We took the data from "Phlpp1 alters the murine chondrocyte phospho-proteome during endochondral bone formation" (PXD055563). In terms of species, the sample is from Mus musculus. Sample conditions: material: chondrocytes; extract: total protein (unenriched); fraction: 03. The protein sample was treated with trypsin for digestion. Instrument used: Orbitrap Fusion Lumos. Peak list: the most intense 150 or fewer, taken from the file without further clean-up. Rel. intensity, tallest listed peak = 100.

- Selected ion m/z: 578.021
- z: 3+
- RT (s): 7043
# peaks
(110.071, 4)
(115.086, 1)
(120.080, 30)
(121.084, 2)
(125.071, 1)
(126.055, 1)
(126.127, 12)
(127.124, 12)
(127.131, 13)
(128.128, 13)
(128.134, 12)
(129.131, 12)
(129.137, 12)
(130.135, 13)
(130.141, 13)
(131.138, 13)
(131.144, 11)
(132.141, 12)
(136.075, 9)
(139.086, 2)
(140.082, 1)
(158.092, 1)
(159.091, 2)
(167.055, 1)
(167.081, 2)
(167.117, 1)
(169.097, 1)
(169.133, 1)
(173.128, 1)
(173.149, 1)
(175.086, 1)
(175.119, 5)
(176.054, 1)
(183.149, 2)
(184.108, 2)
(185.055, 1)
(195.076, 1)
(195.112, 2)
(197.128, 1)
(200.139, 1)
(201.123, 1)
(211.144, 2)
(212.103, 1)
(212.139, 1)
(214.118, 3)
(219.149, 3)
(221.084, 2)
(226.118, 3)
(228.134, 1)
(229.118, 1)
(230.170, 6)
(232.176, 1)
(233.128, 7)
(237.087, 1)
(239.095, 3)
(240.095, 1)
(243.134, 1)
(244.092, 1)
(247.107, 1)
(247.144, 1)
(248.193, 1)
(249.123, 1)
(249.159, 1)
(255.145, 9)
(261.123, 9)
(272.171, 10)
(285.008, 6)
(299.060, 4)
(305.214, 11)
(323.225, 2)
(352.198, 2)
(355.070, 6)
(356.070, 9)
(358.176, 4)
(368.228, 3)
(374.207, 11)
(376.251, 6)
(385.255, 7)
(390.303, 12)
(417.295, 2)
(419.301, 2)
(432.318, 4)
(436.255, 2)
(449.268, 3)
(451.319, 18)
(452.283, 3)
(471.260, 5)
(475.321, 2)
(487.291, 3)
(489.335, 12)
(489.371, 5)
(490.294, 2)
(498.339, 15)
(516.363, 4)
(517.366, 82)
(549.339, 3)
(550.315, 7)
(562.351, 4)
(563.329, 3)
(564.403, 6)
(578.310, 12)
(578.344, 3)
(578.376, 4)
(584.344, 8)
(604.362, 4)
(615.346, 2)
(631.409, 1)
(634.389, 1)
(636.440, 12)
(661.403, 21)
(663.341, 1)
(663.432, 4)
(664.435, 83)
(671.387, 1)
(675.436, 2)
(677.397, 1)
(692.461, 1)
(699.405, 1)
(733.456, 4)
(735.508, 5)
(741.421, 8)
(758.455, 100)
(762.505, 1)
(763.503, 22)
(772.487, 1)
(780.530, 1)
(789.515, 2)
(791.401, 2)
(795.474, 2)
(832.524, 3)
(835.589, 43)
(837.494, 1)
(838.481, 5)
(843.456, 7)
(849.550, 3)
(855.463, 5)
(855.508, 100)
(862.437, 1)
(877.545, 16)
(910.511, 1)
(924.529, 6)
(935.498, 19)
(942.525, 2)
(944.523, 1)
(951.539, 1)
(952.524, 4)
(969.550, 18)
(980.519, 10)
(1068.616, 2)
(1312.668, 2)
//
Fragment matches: 175.119 [y1 +R]; 272.171 [y2 +P]; 385.255 [y3 +L]; 498.339 [y4 +L]; 661.403 [y5 +Y]; 758.455 [y6 +P]; 855.508 [y7 +P]; 969.550 [y8 +N]; 1068.616 [y9 +V]; 517.366 [b2 +(+304.21)-LV]; 664.435 [b3 +F]; 763.503 [b4 +V]; 877.545 [b5 +N]; 158.092 [y1-NH3]; 255.145 [y2-NH3]; 368.228 [y3-NH3]; 741.421 [y6-NH3]; 838.481 [y7-NH3]; 952.524 [y8-NH3]; 390.303 [a1]; 489.371 [a2]; 636.440 [a3]; 735.508 [a4]; 849.550 [a5]; 167.117 [int PP-CO]; 183.149 [int LP-CO]; 184.108 [int NP-CO]; 195.112 [int PP]; 211.144 [int LP]; 212.103 [int NP]; 214.118 [int VN]; 219.149 [int VF-CO]; 233.128 [int PY-CO]; 247.144 [int VF]; 261.123 [int PY]; 358.176 [int PPY]; 374.207 [int PYL]; 471.260 [int PPYL]; 487.291 [int PYLL]; 584.344 [int PPYLL]; 120.080 [imm F]; 136.075 [imm Y]; 305.214 [cleaved tag]; 126.127 [reporter]; 127.124 [reporter]; 127.131 [reporter]; 128.128 [reporter]; 128.134 [reporter]; 129.131 [reporter]; 129.137 [reporter]; 130.135 [reporter]; 130.141 [reporter]; 131.138 [reporter]; 131.144 [reporter]; 132.141 [reporter]; 121.084 [imm F 13C]
Match: (+304.21)-LVFVNPPYLLPR - 99%
Mods: a TMTpro tag on the N-terminus
Share of listed intensity explained: 72%
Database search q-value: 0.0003
Protein match: Cullin-associated NEDD8-dissociated protein 2 (Cand2, Q6ZQ73)
Taxon: Mus musculus
Measured neutral mass: 1731.041 Da
Order not shown by the fragments: L1-V2